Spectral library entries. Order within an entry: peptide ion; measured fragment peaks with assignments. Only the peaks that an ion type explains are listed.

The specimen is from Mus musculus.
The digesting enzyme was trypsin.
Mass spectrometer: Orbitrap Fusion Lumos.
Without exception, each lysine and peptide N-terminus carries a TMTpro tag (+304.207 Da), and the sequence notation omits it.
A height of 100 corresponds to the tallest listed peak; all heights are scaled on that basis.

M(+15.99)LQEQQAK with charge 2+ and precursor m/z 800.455
305.214	89	cleaved tag
451.319	100	y1
452.249	33	b1
501.335	36	b2-CH4SO
522.357	79	y2
629.394	44	b3-CH4SO
633.389	22	y3-NH3
650.414	39	y3
693.391	16	b3
758.436	56	b4-CH4SO
778.474	37	y4
791.941	25	parent-NH3^2
886.490	35	b5-CH4SO
907.513	22	y5
950.493	17	b5
1014.552	46	b6-CH4SO
1035.576	35	y6
1085.589	39	b7-CH4SO
Conf.: firm, 99%

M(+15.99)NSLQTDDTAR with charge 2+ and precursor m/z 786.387
158.092	11	y1-NH3
175.118	39	y1
229.129	10	y2-NH3
246.155	10	y2
305.214	10	cleaved tag
330.176	9	y3-NH3
347.203	100	y3
462.230	74	y4
502.293	8	b2-CH4SO
577.256	9	y5
589.326	9	b3-CH4SO
653.324	8	b3
678.306	10	y6
702.410	18	b4-CH4SO
766.409	10	b4
806.363	9	y7
830.469	13	b5-CH4SO
919.445	13	y8
1006.476	13	y9
1046.542	12	b7-CH4SO
1120.521	30	y10
1161.570	13	b8-CH4SO
Conf.: firm, 99%